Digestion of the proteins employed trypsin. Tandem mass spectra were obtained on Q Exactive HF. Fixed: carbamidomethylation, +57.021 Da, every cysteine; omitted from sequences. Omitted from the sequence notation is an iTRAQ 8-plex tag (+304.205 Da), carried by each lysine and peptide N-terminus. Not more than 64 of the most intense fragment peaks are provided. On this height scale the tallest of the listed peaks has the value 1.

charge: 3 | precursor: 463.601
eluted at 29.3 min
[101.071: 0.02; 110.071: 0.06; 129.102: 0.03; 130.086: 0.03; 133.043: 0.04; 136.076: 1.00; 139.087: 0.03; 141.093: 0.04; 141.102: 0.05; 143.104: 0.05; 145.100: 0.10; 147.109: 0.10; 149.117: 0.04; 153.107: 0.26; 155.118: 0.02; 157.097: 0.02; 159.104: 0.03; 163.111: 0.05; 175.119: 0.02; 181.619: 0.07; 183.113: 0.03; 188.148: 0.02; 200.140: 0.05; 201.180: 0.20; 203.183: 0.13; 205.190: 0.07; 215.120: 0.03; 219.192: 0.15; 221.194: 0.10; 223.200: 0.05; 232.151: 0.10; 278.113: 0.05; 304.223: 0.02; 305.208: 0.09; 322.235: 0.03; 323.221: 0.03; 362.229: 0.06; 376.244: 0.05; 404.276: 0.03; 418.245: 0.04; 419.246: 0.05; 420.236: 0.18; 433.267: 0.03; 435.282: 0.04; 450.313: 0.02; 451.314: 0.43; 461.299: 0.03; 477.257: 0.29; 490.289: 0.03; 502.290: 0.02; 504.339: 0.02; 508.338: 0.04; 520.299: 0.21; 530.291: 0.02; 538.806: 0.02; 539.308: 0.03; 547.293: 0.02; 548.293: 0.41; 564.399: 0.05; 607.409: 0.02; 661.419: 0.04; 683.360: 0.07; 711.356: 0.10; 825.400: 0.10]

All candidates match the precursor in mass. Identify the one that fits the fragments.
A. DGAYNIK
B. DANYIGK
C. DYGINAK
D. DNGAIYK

DGAYNIK, option A.

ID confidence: confident
Identified fragments: Imm-Y 136.076, int YN 278.113, tag ion 305.208, b1 420.236, y1 451.314, b2 477.257, a3 520.299, b3 548.293, y2 564.399, y3-NH3 661.419, a4 683.360, b4 711.356, b5 825.400